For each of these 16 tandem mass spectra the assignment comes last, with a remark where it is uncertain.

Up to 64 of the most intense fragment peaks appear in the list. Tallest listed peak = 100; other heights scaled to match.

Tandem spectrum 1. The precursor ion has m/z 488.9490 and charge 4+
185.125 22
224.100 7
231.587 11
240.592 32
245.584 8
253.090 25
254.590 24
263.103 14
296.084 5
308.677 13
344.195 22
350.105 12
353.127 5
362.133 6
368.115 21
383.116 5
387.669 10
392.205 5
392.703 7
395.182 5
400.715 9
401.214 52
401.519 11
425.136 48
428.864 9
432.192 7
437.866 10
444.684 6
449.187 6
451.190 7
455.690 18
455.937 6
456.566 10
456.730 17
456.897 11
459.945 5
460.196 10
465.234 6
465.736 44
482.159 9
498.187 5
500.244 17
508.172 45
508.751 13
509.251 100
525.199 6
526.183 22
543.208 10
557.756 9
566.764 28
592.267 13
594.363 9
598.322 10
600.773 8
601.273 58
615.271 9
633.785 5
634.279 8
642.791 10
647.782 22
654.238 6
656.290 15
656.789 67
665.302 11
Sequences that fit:
1) HDDGTQS(+79.97)DSENAGAHR(+10.01)R(+10.01) (confidence 90%)
2) HDDGTQSDS(+79.97)ENAGAHR(+10.01)R(+10.01) (confidence 10%)
Fragment matches (best match): 185.125 y1, 253.090 b2, 254.590 b5-H2O++, 308.677 y5++, 344.195 y6++, 350.105 b3-H2O, 362.133 b7-H3PO4++, 368.115 b3, 392.703 y7-NH3++, 401.214 y7++, 425.136 b4, 456.730 y8-H2O++, 465.736 y8++, 498.187 a5, 500.244 y9-H2O++, 508.172 b5-H2O, 509.251 y9++, 526.183 b5, 557.756 y10-H2O++, 566.764 y10++, 601.273 y11-H3PO4++, 654.238 b6, 665.302 y12-H3PO4++

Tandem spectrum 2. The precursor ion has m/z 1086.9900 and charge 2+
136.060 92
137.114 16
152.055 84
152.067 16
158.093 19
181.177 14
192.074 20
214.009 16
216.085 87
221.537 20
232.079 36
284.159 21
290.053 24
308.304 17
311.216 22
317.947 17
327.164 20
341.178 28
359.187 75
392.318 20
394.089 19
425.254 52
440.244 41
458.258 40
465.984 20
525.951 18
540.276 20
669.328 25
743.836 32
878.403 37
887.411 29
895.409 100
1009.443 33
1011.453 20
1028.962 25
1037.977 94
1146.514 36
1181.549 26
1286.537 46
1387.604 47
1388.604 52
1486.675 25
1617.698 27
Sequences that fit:
1) STIGVMVTAS(+79.97)HNPEEDNGVK(+8.01) (confidence 85%)
2) STIGVMVT(+79.97)ASHNPEEDNGVK(+8.01) (confidence 15%)
Fragment matches (best match): 137.114 y1-H2O, 284.159 b3-H2O, 311.216 y3, 341.178 b4-H2O, 359.187 b4, 425.254 y4, 440.244 b5-H2O, 458.258 b5, 540.276 y5, 669.328 y6, 743.836 b14-H2O++, 878.403 y8-NH3, 887.411 y17-H3PO4++, 895.409 y8, 1009.443 y9, 1037.977 prec-H3PO4++, 1146.514 y10, 1286.537 y12-H3PO4, 1387.604 y13-H3PO4, 1388.604 y13-H3PO4 M+1, 1617.698 y15-H3PO4

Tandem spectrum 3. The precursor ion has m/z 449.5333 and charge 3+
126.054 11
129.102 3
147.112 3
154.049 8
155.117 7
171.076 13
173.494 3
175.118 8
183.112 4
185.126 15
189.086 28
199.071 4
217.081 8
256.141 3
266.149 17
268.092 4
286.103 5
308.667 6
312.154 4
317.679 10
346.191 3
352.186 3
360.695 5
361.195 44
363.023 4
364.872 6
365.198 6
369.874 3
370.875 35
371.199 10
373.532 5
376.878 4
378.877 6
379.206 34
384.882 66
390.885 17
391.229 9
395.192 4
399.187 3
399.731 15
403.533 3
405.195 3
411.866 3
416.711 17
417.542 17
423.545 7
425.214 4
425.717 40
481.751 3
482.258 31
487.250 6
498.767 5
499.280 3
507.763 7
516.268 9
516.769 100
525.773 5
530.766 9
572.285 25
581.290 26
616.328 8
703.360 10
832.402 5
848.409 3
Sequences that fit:
1) SES(+79.97)LESPR(+10.01)GER(+10.01) (confidence 95%)
Fragment matches: 185.126 y1, 189.086 a2, 199.071 b2-H2O, 217.081 b2, 286.103 b3-H3PO4, 317.679 y5++, 361.195 y6++, 399.187 b4-H3PO4, 416.711 y7-H2O++, 425.717 y7++, 482.258 y8++, 516.769 y9-H3PO4++, 581.290 y10-H3PO4++

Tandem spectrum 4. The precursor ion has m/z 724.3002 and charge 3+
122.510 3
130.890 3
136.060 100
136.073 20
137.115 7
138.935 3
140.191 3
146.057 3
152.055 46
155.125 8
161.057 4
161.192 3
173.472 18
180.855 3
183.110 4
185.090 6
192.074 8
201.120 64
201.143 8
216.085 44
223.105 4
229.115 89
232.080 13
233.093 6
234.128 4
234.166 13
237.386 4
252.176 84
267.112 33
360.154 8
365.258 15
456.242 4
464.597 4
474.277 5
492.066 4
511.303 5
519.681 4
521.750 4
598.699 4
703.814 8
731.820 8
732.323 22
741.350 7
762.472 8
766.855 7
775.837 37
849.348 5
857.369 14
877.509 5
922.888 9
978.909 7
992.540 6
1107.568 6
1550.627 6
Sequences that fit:
1) VEMYSGS(+79.97)DDDDDFNK(+8.01)LPK(+8.01) (confidence 95%)
Fragment matches: 136.073 immonium Y, 137.115 y1-H2O, 155.125 y1, 201.120 a2, 229.115 b2, 234.166 y2-H2O, 252.176 y2, 360.154 b3, 365.258 y3, 511.303 int. FNK(+8.01)L, 703.814 y12-H3PO4++, 732.323 y13-H3PO4++, 762.472 y6, 775.837 y14-H3PO4++, 857.369 y15-H3PO4++, 877.509 y7, 922.888 y16-H3PO4++, 992.540 y8, 1107.568 y9

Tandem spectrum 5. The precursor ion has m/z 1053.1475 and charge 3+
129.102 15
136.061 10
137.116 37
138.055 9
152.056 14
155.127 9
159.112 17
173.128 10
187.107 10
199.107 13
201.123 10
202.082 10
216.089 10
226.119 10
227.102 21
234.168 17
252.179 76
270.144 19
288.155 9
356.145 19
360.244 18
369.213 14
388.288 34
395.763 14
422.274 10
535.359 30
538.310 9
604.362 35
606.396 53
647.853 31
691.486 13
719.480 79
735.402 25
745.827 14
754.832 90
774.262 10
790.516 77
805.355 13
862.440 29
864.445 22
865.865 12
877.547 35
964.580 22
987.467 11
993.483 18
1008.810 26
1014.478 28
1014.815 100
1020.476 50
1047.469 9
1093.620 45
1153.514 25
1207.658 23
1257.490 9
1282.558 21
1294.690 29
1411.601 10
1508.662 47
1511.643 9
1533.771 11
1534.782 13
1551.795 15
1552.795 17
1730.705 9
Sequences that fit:
1) R(+10.01)LAALALASSENSSS(+79.97)TPEEC(+57.02)EEMSEK(+8.01)PK(+8.01) (confidence 45%)
2) R(+10.01)LAALALASSENSSST(+79.97)PEEC(+57.02)EEMSEK(+8.01)PK(+8.01) (confidence 30%)
3) R(+10.01)LAALALASSENSS(+79.97)STPEEC(+57.02)EEMSEK(+8.01)PK(+8.01) (confidence 25%)
Fragment matches (best match): 137.116 y1-H2O, 155.127 y1, 199.107 int. TP, 202.082 int. NS, 227.102 int. PE, 234.168 y2-H2O, 252.179 y2, 356.145 int. PEE, 360.244 b7++, 388.288 y3, 395.763 b8++, 422.274 b4, 535.359 b5, 538.310 b11-H2O++, 604.362 y5, 606.396 b6, 647.853 b13++, 691.486 a7, 719.480 b7, 735.402 y6, 745.827 y12-H2O++, 754.832 y12++, 774.262 int. PEEC(+57.02)EE, 790.516 b8, 805.355 y13++, 864.445 y7, 877.547 b9, 964.580 b10, 993.483 y8, 1047.469 prec-NH3+++, 1093.620 b11, 1153.514 y9, 1207.658 b12, 1282.558 y10, 1294.690 b13, 1411.601 y11, 1508.662 y12, 1551.795 b16-H3PO4, 1552.795 b16-H3PO4 M+1

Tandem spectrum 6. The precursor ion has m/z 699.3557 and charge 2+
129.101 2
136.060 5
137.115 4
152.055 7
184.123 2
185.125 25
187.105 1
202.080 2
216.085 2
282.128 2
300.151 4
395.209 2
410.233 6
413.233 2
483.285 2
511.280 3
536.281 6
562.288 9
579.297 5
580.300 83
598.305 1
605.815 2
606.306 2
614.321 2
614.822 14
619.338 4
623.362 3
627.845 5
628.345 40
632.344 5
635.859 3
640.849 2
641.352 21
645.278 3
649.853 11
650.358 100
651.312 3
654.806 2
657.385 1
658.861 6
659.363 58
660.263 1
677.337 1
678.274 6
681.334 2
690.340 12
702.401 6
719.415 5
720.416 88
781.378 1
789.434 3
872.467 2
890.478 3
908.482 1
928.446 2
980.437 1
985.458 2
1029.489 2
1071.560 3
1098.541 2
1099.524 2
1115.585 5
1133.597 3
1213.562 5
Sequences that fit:
1) VSGR(+10.01)TS(+79.97)PPLLDR(+10.01) (confidence 99%)
Fragment matches: 185.125 y1, 187.105 b2, 300.151 y2, 410.233 b4, 413.233 y3, 483.285 a5, 511.280 b5, 580.300 b6-H3PO4, 606.306 y10++, 623.362 y5, 650.358 prec-H3PO4++, 660.263 b6-H2O, 678.274 b6, 690.340 prec-H2O++, 702.401 y6-H2O, 720.416 y6, 789.434 y7-H3PO4, 890.478 y8-H3PO4, 985.458 b9, 1098.541 b10, 1115.585 b11-H3PO4, 1213.562 b11

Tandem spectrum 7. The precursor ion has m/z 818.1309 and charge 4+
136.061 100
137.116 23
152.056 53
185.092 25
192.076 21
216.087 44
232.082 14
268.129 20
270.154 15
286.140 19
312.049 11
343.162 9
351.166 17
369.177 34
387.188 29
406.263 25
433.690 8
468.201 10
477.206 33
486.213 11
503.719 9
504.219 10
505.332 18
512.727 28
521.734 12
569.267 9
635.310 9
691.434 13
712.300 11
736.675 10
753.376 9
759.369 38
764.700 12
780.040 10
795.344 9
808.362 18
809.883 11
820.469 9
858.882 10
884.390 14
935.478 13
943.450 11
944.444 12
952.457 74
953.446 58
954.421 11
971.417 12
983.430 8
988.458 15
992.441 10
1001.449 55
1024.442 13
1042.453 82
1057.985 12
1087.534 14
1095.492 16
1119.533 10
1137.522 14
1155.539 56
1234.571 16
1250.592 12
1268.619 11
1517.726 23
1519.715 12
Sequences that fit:
1) NK(+8.01)DSGSDTASAIIPSTTPSVDS(+79.97)DDESVVK(+8.01)DK(+8.01) (confidence 55%)
2) NK(+8.01)DSGSDTASAIIPSTTPS(+79.97)VDSDDESVVK(+8.01)DK(+8.01) (confidence 40%)
Fragment matches (best match): 137.116 y1-H2O, 185.092 int. PS, 268.129 int. PST-H2O, 270.154 y2, 286.140 int. PST, 387.188 int. PSTT, 406.263 y3, 433.690 b9-H2O++, 477.206 b10-H2O++, 486.213 b10++, 505.332 y4, 512.727 b11-H2O++, 521.734 b11++, 569.267 b12-H2O++, 691.434 y6, 712.300 b7, 759.369 y14-H3PO4++, 795.344 b8-H2O, 808.362 y14++, 809.883 y15-H3PO4++, 820.469 y7, 858.882 y15++, 884.390 b9, 952.457 y18-H3PO4++, 971.417 b10, 992.441 y18-H2O++, 1001.449 y18++, 1024.442 b11-H2O, 1042.453 b11, 1057.985 y19++, 1137.522 b12-H2O, 1155.539 b12, 1234.571 y11-H3PO4, 1268.619 b13, 1517.726 y14-H3PO4

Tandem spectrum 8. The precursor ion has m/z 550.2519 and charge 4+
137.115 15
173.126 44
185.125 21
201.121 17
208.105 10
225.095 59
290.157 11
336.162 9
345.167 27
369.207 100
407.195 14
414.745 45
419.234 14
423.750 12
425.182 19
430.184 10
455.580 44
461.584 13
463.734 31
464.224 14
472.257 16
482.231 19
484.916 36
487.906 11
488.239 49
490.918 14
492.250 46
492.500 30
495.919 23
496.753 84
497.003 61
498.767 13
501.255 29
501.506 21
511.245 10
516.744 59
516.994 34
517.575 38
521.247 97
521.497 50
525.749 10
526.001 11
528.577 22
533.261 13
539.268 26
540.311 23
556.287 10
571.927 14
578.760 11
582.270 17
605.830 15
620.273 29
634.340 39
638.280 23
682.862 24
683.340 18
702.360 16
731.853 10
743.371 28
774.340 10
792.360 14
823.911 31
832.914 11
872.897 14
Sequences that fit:
1) HSLSGSS(+79.97)PGMK(+8.01)DIPR(+10.01)T(+79.97)PSR(+10.01) (confidence 55%)
2) HSLSGS(+79.97)SPGMK(+8.01)DIPR(+10.01)T(+79.97)PSR(+10.01) (confidence 25%)
3) HSLS(+79.97)GSSPGMK(+8.01)DIPR(+10.01)T(+79.97)PSR(+10.01) (confidence 10%)
Fragment matches (best match): 185.125 y1, 225.095 b2, 345.167 int. SLSG, 369.207 y3, 407.195 y6++, 414.745 y7-H3PO4++, 463.734 y7++, 464.224 b5-H2O, 472.257 y8-H3PO4++, 482.231 b5, 488.239 y12+++, 521.247 y8++, 525.749 prec-H3PO4++++, 526.001 prec-H3PO4++++ M+1, 540.311 y9-H3PO4++, 605.830 y10-H3PO4++, 634.340 y11-H3PO4++, 638.280 b7-H3PO4, 682.862 y12-H3PO4++, 731.853 y12++, 792.360 b9-H3PO4

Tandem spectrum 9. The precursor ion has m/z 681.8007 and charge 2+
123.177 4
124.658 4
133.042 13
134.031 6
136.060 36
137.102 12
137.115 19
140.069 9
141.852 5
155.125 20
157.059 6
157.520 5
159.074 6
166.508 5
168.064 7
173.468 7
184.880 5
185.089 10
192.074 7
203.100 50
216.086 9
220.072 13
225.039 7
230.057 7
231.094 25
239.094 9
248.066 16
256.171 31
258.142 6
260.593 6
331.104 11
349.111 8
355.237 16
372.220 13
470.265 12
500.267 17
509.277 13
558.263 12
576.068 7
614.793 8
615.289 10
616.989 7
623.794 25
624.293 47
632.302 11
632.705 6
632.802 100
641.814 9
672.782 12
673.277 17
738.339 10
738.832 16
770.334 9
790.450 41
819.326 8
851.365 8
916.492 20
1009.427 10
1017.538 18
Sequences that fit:
1) C(+57.02)STGS(+79.97)PSK(+8.01)DVTK(+8.01) (confidence 98%)
Fragment matches: 133.042 a1, 137.115 y1-H2O, 155.125 y1, 159.074 int. TG, 185.089 int. PS, 220.072 a2, 230.057 b2-H2O, 248.066 b2, 256.171 y2, 331.104 b3-H2O, 349.111 b3, 355.237 y3, 470.265 y4, 509.277 y10-H3PO4++, 558.263 y10++, 632.802 prec-H3PO4++, 672.782 prec-H2O++, 673.277 prec-NH3++, 790.450 y7, 916.492 y9-H3PO4, 1009.427 b10-H3PO4, 1017.538 y10-H3PO4

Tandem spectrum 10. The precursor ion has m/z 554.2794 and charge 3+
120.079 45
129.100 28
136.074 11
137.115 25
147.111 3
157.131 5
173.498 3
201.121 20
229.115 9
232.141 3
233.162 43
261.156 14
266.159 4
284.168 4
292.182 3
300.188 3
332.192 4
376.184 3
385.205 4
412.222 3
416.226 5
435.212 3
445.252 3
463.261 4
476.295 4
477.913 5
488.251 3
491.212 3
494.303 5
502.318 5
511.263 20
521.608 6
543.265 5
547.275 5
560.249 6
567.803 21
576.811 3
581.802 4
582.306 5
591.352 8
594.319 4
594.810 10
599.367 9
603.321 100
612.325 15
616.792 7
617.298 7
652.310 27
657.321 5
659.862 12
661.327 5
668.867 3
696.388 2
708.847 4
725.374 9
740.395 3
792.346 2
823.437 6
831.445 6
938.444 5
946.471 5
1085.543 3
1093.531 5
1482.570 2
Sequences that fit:
1) LKDLFDYS(+79.97)PPLHK(+8.01) (confidence 99%)
Fragment matches: 120.079 immonium F, 136.074 immonium Y, 137.115 y1-H2O, 292.182 y2, 300.188 y5++, 416.226 y7-H3PO4++, 502.318 y4, 521.608 prec-H3PO4+++, 547.275 y9-H3PO4++, 599.367 y5, 661.327 y11-H3PO4++, 725.374 y12-H3PO4++, 831.445 y7-H3PO4, 946.471 y8-H3PO4, 1093.531 y9-H3PO4

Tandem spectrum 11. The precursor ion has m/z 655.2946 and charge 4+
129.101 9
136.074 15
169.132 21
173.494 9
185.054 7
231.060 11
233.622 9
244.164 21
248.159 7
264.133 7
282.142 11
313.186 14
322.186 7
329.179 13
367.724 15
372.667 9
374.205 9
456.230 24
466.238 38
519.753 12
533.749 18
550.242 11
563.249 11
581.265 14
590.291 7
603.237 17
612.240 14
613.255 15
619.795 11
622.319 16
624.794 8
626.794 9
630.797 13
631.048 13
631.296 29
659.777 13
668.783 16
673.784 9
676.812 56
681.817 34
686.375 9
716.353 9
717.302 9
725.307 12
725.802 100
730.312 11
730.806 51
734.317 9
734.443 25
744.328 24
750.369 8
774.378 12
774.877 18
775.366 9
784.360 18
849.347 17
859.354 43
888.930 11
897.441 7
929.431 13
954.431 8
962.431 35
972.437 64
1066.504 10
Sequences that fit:
1) R(+10.01)DS(+79.97)FDDRGPSLNPVLDYDHGSR(+10.01) (confidence 85%)
2) R(+10.01)DSFDDRGPS(+79.97)LNPVLDYDHGSR(+10.01) (confidence 10%)
Fragment matches (best match): 136.074 immonium Y, 231.060 int. DD, 233.622 y4++, 264.133 b2-H2O, 282.142 b2, 329.179 y3, 372.667 y6++, 466.238 y4, 563.249 y5-H2O, 581.265 y5, 603.237 b10-H2O++, 612.240 b10++, 613.255 b5-H3PO4, 619.795 b11-H3PO4++, 630.797 prec-H3PO4++++, 631.048 prec-H3PO4++++ M+1, 631.296 prec-H3PO4++++ M+2, 659.777 b11-H2O++, 668.783 b11++, 676.812 b12-H3PO4++, 725.802 b12++, 744.328 y6, 774.877 b14-H3PO4++, 775.366 b14-H3PO4++ M+1, 859.354 y7, 888.930 b16-H3PO4++, 972.437 y8

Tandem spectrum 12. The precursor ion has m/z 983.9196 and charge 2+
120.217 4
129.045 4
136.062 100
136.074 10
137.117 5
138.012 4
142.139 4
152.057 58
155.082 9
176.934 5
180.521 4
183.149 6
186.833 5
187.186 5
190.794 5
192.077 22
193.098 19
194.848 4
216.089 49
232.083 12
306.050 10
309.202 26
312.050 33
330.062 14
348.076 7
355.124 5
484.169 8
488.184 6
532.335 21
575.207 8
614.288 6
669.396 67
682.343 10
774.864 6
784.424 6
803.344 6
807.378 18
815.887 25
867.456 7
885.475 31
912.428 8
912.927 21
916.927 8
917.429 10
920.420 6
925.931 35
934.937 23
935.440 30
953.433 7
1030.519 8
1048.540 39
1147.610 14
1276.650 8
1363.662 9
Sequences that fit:
1) GYTS(+79.97)DSEVYTDHGR(+10.01)PGK(+8.01) (confidence 75%)
2) GYT(+79.97)SDSEVYTDHGR(+10.01)PGK(+8.01) (confidence 15%)
3) GY(+79.97)TSDSEVYTDHGR(+10.01)PGK(+8.01) (confidence 5%)
Fragment matches (best match): 136.074 immonium Y, 137.117 y1-H2O, 193.098 a2, 309.202 y3, 532.335 y5, 669.396 y6, 682.343 y12++, 784.424 y7, 867.456 y8-H2O, 885.475 y8, 934.937 prec-H3PO4++, 935.440 prec-H3PO4++ M+1, 1030.519 y9-H2O, 1048.540 y9, 1147.610 y10, 1276.650 y11, 1363.662 y12

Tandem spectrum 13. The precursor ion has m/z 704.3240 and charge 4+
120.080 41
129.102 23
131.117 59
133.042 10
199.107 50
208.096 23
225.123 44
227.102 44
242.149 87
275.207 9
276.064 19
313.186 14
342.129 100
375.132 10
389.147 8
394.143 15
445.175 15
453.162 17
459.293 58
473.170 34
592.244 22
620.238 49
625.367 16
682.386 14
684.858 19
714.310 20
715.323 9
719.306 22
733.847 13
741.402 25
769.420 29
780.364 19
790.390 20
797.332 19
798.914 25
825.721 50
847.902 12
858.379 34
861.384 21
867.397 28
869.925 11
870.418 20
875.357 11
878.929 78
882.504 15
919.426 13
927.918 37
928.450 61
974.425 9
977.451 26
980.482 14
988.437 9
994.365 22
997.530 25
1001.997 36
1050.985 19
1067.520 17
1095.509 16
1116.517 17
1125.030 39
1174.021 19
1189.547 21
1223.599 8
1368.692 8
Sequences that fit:
1) IQPEDMFVC(+57.02)DINEKDISGPS(+79.97)PSKK (confidence 98%)
Fragment matches: 120.080 immonium F, 129.102 y1-H2O, 133.042 immonium C(cam), 199.107 int. PE-CO, 225.123 b2-NH3, 227.102 int. PE, 242.149 b2, 275.207 y2, 276.064 int. C(+57.02)D, 313.186 y6-H3PO4++, 342.129 int. PED, 375.132 int. VC(+57.02)D, 389.147 int. C(+57.02)DI, 394.143 int. DMF, 459.293 y4, 473.170 int. PEDM, 620.238 int. PEDMF, 625.367 y6-H3PO4, 682.386 y7-H3PO4, 684.858 y13-H3PO4++, 714.310 b6, 715.323 b6 M+1, 719.306 int. PEDMFV, 733.847 y13++, 741.402 y14-H3PO4++, 769.420 y8-H3PO4, 780.364 y7, 790.390 y14++, 798.914 y15-H3PO4++, 847.902 y15++, 858.379 y22+++, 861.384 b7, 867.397 y8, 878.929 y16-H3PO4++, 882.504 y9-H3PO4, 927.918 y16++, 977.451 y17++, 980.482 y9, 997.530 y10-H3PO4, 1001.997 y18-H3PO4++, 1050.985 y18++, 1067.520 y19-H3PO4++, 1095.509 y10, 1116.517 y19++, 1125.030 y20-H3PO4++, 1174.021 y20++, 1189.547 y21-H3PO4++, 1223.599 y11

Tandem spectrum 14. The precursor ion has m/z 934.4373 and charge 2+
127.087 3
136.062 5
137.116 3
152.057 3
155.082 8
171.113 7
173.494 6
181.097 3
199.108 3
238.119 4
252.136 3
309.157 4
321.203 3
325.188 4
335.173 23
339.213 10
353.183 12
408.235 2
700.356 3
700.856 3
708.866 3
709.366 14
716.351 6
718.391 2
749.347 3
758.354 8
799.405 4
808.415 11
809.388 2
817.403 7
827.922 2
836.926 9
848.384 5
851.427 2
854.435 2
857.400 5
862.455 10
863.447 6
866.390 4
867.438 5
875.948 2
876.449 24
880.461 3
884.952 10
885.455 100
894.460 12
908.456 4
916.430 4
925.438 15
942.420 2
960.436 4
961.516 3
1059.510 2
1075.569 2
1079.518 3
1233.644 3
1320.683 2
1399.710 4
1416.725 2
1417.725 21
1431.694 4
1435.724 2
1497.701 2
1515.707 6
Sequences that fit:
1) PGPTPSGTNVGSSGR(+10.01)S(+79.97)PSK(+8.01) (confidence 90%)
2) PGPTPSGTNVGSS(+79.97)GR(+10.01)SPSK(+8.01) (confidence 5%)
Fragment matches (best match): 127.087 a2, 137.116 y1-H2O, 155.082 b2, 171.113 int. PT-CO, 181.097 int. PT-H2O, 199.108 int. PT, 252.136 b3, 321.203 y3-H2O, 325.188 a4, 335.173 b4-H2O, 339.213 y3, 353.183 b4, 408.235 y4-H3PO4, 709.366 y15-H3PO4++, 716.351 b16-H3PO4++, 718.391 y7-H3PO4, 749.347 y15-H2O++, 758.354 y15++, 808.415 b18-H3PO4++, 809.388 b9, 836.926 y18-H3PO4++, 848.384 b18-H2O++, 857.400 b18++, 862.455 y9-H3PO4, 863.447 y9-H3PO4 M+1, 880.461 a10, 885.455 prec-H3PO4++, 908.456 b10, 925.438 prec-H2O++, 942.420 y9-H2O, 960.436 y9, 961.516 y10-H3PO4, 1059.510 y10, 1075.569 y11-H3PO4, 1233.644 y13-H3PO4, 1320.683 y14-H3PO4, 1417.725 y15-H3PO4, 1431.694 b16-H3PO4, 1497.701 y15-H2O, 1515.707 y15

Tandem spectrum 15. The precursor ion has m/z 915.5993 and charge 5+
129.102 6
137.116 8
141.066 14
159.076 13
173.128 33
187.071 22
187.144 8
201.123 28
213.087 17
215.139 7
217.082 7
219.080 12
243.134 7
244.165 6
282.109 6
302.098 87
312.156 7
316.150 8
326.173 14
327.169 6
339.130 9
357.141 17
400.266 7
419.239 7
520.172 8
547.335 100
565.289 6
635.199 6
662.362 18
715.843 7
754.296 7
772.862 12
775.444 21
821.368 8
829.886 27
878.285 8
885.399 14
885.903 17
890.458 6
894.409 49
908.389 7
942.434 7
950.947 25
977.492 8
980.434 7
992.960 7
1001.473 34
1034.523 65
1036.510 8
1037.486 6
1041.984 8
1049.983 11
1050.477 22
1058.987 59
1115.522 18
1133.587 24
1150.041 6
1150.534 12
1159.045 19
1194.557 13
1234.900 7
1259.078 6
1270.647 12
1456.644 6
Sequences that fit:
1) ADDMSDDQGTSVQSKS(+79.97)PDLEASLDTLENNC(+57.02)HVGSDIDFRPK (confidence 60%)
2) ADDMSDDQGTS(+79.97)VQSKSPDLEASLDTLENNC(+57.02)HVGSDIDFRPK (confidence 15%)
3) ADDMSDDQGTSVQS(+79.97)KSPDLEASLDTLENNC(+57.02)HVGSDIDFRPK (confidence 15%)
Fragment matches (best match): 129.102 y1-H2O, 159.076 a2, 173.128 int. SL-CO, 187.071 b2, 187.144 int. TL-CO, 201.123 int. SL, 213.087 int. PD, 215.139 int. TL, 217.082 int. DT, 219.080 int. MS, 243.134 int. LE, 244.165 y2, 302.098 b3, 316.150 int. SLD, 326.173 int. PDL, 400.266 y3, 520.172 b5, 547.335 y4, 635.199 b6, 662.362 y5, 715.843 y12++, 772.862 y13++, 775.444 y6, 821.368 y14-NH3++, 829.886 y14++, 878.285 b8, 885.399 y15-H2O++, 885.903 y15-NH3++, 890.458 y7, 894.409 y15++, 942.434 y16-NH3++, 950.947 y16++, 977.492 y8, 992.960 y17-NH3++, 1001.473 y17++, 1034.523 y9, 1049.983 y18-H2O++, 1050.477 y18-NH3++, 1058.987 y18++, 1115.522 y19++, 1133.587 y10, 1150.041 y20-H2O++, 1150.534 y20-NH3++, 1159.045 y20++, 1194.557 y21++, 1259.078 y22++, 1270.647 y11

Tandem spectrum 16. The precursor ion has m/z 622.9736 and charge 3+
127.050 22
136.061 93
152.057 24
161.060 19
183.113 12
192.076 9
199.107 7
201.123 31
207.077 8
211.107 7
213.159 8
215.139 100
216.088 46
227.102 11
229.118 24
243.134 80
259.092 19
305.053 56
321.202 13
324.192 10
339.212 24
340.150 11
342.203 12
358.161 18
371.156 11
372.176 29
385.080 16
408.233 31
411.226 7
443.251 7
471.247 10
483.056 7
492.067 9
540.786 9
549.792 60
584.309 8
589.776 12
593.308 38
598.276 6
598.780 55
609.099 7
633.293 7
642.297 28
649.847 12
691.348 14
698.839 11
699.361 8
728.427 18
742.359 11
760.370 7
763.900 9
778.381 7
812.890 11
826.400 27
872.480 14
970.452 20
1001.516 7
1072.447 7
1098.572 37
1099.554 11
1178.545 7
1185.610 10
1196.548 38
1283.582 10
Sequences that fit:
1) IEEVLSPEGSPSK(+8.01)S(+79.97)PSK(+8.01) (confidence 70%)
2) IEEVLSPEGSPSK(+8.01)SPS(+79.97)K(+8.01) (confidence 15%)
3) IEEVLSPEGSPS(+79.97)K(+8.01)SPSK(+8.01) (confidence 10%)
Fragment matches (best match): 183.113 int. LS-H2O, 199.107 int. PE-CO, 201.123 int. LS, 211.107 int. EV-H2O, 213.159 int. VL, 215.139 a2, 227.102 int. PE, 229.118 int. EV, 243.134 b2, 259.092 int. EE, 321.202 y3-H2O, 324.192 int. EVL-H2O, 339.212 y3, 340.150 int. EEV-H2O, 342.203 int. EVL, 358.161 int. EEV, 371.156 int. SPEG, 372.176 b3, 408.233 y4-H3PO4, 443.251 a4, 471.247 b4, 549.792 y11-H3PO4++, 589.776 y11-H2O++, 593.308 y12-H3PO4++, 598.780 y11++, 633.293 y12-H2O++, 649.847 y13-H3PO4++, 698.839 y13++, 728.427 y7-H3PO4, 763.900 y15-H3PO4++, 812.890 y15++, 826.400 y7, 872.480 y9-H3PO4, 970.452 y9, 1001.516 y10-H3PO4, 1098.572 y11-H3PO4, 1178.545 y11-H2O, 1185.610 y12-H3PO4, 1196.548 y11, 1283.582 y12

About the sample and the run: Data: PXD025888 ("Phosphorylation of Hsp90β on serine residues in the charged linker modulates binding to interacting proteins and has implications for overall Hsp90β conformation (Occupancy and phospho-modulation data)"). The specimen is from Homo sapiens. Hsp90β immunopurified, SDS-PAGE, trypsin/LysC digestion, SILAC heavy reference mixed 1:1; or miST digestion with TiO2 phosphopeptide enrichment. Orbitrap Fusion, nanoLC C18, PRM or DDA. Instrument = Orbitrap Fusion.